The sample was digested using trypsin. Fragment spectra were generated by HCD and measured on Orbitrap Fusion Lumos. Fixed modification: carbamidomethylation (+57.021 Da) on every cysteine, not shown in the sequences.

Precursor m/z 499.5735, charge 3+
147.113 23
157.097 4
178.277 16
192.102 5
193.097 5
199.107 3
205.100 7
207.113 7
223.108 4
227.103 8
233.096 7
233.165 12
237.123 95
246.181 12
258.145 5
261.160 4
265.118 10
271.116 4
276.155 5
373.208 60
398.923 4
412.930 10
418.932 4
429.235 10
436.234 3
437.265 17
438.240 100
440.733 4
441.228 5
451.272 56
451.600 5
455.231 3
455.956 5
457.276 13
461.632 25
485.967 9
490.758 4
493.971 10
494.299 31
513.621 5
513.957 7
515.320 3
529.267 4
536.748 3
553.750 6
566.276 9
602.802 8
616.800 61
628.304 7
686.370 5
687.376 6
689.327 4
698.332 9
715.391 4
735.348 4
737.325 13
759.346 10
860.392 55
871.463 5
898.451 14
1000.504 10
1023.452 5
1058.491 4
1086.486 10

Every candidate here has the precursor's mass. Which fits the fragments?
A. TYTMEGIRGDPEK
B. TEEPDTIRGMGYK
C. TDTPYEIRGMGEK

Candidate A: TYTMEGIRGDPEK. b and y ion matches: 10 for A, 2 for B and 3 for C.

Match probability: 0.99
Ion assignments: 147.113 y1; 237.123 a2; 258.145 y2-H2O; 265.118 b2; 276.155 y2; 373.208 y3; 436.234 y8^2; 553.750 b10-H2O^2; 566.276 y10^2; 616.800 y11^2; 689.327 y12-H2O^2; 698.332 y12^2; 871.463 y8; 1000.504 y9